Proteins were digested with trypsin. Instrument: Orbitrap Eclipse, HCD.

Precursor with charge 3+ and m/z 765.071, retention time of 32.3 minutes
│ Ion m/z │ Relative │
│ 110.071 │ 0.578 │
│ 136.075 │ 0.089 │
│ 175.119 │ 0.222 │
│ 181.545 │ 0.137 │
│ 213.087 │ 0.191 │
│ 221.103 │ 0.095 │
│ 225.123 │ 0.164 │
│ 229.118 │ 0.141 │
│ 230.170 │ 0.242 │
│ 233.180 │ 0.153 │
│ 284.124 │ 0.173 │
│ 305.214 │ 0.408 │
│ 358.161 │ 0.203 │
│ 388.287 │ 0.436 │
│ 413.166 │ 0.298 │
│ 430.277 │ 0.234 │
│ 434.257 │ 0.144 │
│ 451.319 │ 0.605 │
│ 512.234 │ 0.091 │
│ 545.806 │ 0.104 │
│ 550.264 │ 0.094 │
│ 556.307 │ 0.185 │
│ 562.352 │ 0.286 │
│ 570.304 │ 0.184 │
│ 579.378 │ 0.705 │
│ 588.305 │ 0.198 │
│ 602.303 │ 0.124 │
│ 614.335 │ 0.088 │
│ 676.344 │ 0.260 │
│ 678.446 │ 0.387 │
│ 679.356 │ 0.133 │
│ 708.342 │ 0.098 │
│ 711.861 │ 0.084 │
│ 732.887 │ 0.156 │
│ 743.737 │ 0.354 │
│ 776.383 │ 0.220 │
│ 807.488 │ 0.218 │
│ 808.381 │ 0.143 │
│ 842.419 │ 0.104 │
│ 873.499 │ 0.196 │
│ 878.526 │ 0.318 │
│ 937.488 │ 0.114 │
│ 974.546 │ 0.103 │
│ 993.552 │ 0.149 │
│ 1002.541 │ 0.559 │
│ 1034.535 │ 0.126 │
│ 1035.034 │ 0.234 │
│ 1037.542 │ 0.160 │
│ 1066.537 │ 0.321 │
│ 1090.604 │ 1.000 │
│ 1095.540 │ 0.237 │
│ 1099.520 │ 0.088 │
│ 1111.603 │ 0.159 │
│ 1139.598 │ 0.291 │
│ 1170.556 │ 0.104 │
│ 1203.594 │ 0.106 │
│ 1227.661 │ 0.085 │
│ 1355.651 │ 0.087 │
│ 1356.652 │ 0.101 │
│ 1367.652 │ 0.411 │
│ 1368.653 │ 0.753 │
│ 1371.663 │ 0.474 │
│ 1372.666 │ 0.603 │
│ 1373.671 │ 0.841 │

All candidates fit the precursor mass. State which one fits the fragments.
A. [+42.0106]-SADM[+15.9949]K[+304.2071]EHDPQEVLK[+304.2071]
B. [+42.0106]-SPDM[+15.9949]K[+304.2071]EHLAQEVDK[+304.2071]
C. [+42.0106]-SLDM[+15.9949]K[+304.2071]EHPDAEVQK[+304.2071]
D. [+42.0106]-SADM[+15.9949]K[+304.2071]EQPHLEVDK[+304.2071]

Result: C, [+42.0106]-SLDM[+15.9949]K[+304.2071]EHPDAEVQK[+304.2071]. b and y ions matched in the spectrum: 1 for A, 3 for B, 17 for C and 1 for D.

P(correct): 0.99
Peak assignments:
y1 +K[+304.2071] 451.319
y2 +Q 579.378
y3 +V 678.446
y4 +E 807.488
y5 +A 878.526
y6 +D 993.552
y7 +P 1090.604
y7^2 545.806
y8 +H 1227.661
y8^2 614.335
b3 +[+42.0106]-SLD 358.161
b5 +M[+15.9949]K[+304.2071] 937.488
b6 +E 1066.537
b7 +H 1203.594
b7^2 602.303
b9^2 +PD 708.342
b11^2 +AE 808.381
y2-NH3 562.352
b2-H2O 225.123
b5-CH4SO 873.499
b6-CH4SO 1002.541
b7-CH4SO 1139.598
precursor-CH4SO^3 743.737
int. PDA 284.124
int. PDAE 413.166
int. PDAEV 512.234
imm(H) 110.071
intact tag 305.214